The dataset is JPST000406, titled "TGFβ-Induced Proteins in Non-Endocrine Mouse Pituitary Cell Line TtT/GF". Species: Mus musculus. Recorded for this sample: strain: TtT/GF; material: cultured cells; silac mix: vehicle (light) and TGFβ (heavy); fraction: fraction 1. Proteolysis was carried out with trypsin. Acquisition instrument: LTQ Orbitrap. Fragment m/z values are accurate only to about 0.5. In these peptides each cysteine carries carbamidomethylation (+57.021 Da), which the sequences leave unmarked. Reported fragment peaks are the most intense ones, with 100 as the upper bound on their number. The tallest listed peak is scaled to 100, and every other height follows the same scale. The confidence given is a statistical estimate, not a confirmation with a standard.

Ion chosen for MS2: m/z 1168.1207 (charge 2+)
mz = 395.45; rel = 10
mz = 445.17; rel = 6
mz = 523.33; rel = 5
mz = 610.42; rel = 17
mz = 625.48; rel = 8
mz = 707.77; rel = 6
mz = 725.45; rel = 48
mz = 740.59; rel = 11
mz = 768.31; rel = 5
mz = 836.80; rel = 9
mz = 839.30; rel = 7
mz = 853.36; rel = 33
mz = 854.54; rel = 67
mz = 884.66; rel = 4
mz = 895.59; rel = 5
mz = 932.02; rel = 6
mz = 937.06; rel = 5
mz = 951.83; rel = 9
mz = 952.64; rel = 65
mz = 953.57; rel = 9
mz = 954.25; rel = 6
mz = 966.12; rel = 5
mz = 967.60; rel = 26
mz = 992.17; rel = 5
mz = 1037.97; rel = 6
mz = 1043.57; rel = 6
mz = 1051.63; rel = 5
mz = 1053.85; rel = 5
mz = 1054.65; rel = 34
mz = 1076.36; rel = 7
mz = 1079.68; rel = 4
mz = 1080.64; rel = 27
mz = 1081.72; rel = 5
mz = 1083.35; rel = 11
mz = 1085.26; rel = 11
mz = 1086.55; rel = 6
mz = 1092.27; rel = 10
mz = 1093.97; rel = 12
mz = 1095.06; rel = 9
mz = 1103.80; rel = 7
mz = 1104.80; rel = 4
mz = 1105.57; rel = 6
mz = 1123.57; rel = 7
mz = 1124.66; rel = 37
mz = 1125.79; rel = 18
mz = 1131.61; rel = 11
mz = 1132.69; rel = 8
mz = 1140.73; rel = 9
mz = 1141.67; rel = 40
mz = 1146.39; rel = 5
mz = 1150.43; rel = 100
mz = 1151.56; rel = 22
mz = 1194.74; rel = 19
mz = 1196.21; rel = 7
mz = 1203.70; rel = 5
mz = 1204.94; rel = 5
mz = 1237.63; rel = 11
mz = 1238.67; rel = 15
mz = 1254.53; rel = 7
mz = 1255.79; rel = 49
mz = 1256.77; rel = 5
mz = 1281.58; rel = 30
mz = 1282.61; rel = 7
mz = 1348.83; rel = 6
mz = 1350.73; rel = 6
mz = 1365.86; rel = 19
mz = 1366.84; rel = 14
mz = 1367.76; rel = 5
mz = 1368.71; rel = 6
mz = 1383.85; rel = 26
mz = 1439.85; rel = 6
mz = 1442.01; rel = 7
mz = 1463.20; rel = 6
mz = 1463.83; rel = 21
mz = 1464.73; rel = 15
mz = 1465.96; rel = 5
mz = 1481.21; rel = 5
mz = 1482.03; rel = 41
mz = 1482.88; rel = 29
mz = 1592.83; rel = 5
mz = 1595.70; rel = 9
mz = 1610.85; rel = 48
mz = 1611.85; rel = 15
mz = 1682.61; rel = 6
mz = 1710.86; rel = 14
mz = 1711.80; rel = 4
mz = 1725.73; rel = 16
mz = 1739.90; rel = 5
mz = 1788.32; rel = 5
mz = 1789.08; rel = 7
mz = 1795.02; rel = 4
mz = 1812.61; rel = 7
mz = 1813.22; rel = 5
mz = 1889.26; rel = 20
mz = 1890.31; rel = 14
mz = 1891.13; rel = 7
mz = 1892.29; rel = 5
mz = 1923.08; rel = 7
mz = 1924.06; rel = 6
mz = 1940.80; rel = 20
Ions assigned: 395.45 y_3; 523.33 y_4; 610.42 y_5; 725.45 y_6; 854.54 y_7; 967.60 y_8; 1054.65 y_9; 1141.67 y_10; 1255.79 y_11; 1383.85 y_12; 1595.70 y_14; 1710.86 y_15; 625.48 b_6; 740.59 b_7; 853.36 b_8; 952.64 b_9; 1080.64 b_10; 1194.74 b_11; 1281.58 b_12; 1368.71 b_13; 1482.03 b_14; 1610.85 b_15; 1725.73 b_16; 1940.80 b_18; 1123.57 y_10-H2O; 1237.63 y_11-H2O; 1238.67 y_11-NH3; 1365.86 y_12-H2O; 1350.73 b_13-H2O; 1463.83 b_14-H2O; 1592.83 b_15-H2O; 1795.02 b_17-H2O; 1923.08 b_18-H2O; 953.57 b_9 isotope; 1081.72 b_10 isotope; 1256.77 y_11 isotope; 1282.61 b_12 isotope; 1366.84 y_12-H2O isotope; 1464.73 b_14-H2O isotope; 1611.85 b_15 isotope; 1711.80 y_15 isotope
Best match: VVELLADIVQNSSLEDSQIEK[Label:13C(6)], almost certain, 99%
Modifications: a heavy SILAC label on K21
Theoretical neutral mass: 2334.2262 Da
Backbone bonds with an ion: 13 of 20
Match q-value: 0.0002
From protein: Cytochrome b-c1 complex subunit 1, mitochondrial (Uqcrc1, Q9CZ13)
Measured neutral mass: 2334.227 Da
Order not fixed by the main ion series: V1-A6, I19-K21